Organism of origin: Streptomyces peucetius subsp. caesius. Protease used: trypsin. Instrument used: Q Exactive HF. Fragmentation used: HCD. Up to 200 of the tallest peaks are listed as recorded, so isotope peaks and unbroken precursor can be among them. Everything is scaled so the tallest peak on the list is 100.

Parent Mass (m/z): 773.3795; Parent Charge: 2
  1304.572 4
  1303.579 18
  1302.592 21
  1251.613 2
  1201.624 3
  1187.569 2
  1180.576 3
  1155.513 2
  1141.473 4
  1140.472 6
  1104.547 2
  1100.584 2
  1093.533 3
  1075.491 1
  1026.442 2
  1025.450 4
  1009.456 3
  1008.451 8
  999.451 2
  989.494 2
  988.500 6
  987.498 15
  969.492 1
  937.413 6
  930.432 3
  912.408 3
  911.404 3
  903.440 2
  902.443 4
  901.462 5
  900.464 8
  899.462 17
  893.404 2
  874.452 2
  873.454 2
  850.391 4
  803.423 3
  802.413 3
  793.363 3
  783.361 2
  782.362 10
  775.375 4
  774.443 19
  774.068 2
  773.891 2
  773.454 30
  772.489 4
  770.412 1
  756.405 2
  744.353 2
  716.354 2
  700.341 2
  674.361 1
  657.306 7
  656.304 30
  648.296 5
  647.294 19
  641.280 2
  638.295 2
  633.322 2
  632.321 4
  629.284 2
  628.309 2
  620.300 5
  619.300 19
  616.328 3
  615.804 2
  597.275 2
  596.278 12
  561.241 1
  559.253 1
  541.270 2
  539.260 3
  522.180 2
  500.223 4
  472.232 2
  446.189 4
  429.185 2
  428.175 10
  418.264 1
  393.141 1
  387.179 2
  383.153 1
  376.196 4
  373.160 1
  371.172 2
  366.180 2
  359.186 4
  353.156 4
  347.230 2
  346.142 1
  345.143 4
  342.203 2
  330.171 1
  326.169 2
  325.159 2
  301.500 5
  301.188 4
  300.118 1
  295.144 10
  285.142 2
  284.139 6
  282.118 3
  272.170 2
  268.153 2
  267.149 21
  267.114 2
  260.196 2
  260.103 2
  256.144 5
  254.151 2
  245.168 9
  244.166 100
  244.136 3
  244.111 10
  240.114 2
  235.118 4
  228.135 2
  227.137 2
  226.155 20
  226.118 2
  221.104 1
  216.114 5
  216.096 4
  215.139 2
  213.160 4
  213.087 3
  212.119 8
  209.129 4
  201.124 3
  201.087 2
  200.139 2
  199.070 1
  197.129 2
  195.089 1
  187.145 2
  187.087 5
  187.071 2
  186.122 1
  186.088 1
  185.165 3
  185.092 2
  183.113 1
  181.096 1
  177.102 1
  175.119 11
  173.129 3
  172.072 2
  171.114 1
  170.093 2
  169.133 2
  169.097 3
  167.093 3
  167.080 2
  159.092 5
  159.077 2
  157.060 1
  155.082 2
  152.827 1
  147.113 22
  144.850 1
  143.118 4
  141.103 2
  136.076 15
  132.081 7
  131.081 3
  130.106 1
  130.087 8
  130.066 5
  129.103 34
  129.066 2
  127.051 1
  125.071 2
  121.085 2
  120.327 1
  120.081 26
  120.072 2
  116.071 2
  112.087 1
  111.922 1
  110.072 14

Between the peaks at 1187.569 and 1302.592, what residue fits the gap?
Spacing 115.023 -> aspartate (D), residue mass 115.027.

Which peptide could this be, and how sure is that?
FFASGHPWSGLDPK (confidence 99%)

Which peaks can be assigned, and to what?
m/z 110.072: imm(H)
m/z 120.081: imm(F)
m/z 121.085: imm(F) iso1
m/z 129.103: y1-H2O
m/z 130.087: y1-NH3
m/z 130.106: y1-H2O iso1
m/z 131.081: int. AS-CO
m/z 143.118: int. GL-CO
m/z 147.113: y1
m/z 159.077: int. AS
m/z 159.092: imm(W)
m/z 167.093: int. GH-CO
m/z 171.114: int. GL
m/z 185.092: int. DP-CO
m/z 195.089: int. GH
m/z 213.087: int. DP
m/z 216.096: int. ASG
m/z 226.155: y2-H2O
m/z 227.137: y2-NH3
m/z 235.118: int. HP
m/z 244.166: y2
m/z 245.168: y2 iso1
m/z 256.144: int. PW-CO
m/z 267.149: a2
m/z 268.153: a2 iso1
m/z 282.118: int. SGH
m/z 284.139: int. PW
m/z 285.142: int. PW iso1
m/z 295.144: b2
m/z 326.169: int. LDP
m/z 353.156: int. ASGH
m/z 366.180: b3
m/z 371.172: int. PWS
m/z 500.223: b9-H2O++
m/z 616.328: y6
m/z 619.300: a6
m/z 620.300: a6 iso1
m/z 629.284: b6-H2O
m/z 647.294: b6
m/z 648.296: b6 iso1
m/z 656.304: int. PWSGLD
m/z 657.306: int. PWSGLD iso1
m/z 716.354: a7
m/z 744.353: b7
m/z 802.413: y7
m/z 899.462: y8
m/z 900.464: y8 iso1
m/z 901.462: y8 iso2
m/z 912.408: b8-H2O
m/z 930.432: b8
m/z 999.451: b9-H2O
m/z 1180.576: y11
m/z 1187.569: b11
m/z 1251.613: y12
m/z 1302.592: b12